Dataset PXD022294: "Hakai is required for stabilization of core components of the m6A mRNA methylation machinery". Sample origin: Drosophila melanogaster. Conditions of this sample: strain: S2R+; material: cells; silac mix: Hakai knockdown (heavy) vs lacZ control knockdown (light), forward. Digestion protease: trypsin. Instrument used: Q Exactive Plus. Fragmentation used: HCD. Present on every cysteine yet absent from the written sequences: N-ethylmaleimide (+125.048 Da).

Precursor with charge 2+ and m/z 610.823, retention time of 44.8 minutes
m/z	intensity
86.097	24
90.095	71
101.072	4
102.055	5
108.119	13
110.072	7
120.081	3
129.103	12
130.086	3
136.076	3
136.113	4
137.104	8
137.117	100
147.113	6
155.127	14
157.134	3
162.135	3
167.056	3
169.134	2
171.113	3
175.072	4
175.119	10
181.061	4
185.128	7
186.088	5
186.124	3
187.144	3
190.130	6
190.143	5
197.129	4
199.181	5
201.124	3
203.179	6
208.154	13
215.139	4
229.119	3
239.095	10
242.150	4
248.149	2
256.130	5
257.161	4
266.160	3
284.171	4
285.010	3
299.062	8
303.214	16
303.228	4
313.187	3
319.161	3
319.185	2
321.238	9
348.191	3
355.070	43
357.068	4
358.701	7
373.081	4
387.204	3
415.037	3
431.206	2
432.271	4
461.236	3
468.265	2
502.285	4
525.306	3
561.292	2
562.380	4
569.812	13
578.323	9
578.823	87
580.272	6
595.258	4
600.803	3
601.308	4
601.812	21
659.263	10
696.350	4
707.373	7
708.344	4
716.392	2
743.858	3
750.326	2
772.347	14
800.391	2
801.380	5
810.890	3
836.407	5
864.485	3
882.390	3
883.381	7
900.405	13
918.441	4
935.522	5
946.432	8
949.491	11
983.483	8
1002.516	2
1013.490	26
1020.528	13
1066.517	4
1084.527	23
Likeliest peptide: K[Label:13C(6)15N(2)]ALQLCM[Oxidation]EK[Label:13C(6)15N(2)], confident, 99%
Modifications: a heavy SILAC label on K1, oxidation on M7 and a heavy SILAC label on K9
Elemental formula: C39[13C]12H89N9[15N]4O16S2
Calculated mass: 1219.6276 Da
Matched intensity: 50%
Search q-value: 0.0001
Organism: Drosophila melanogaster
Fragment matches: 137.12 (y1-H2O); 578.82 (p-CH4SO^2); 1013.49 (y7); 86.10 (immonium L/I); 1084.53 (y8); 601.81 (p-H2O^2); 772.35 (y5); 155.13 (y1); 900.41 (y6); 1020.53 (y8-CH4SO); 208.15 (b2); 949.49 (y7-CH4SO); 659.26 (y4); 321.24 (b3); 883.38 (y6-NH3); 102.06 (immonium E); 836.41 (y6-CH4SO); 190.14 (b2-H2O); 708.34 (y5-CH4SO); 303.23 (b3-H2O); 284.17 (y2); 101.07 (immonium Q); 432.27 (b4-NH3); 562.38 (b5); 1066.52 (b8); 266.16 (y2-H2O); 313.19 (internal ALQ); 882.39 (y6-H2O); 431.21 (y3); 1002.52 (b8-CH4SO)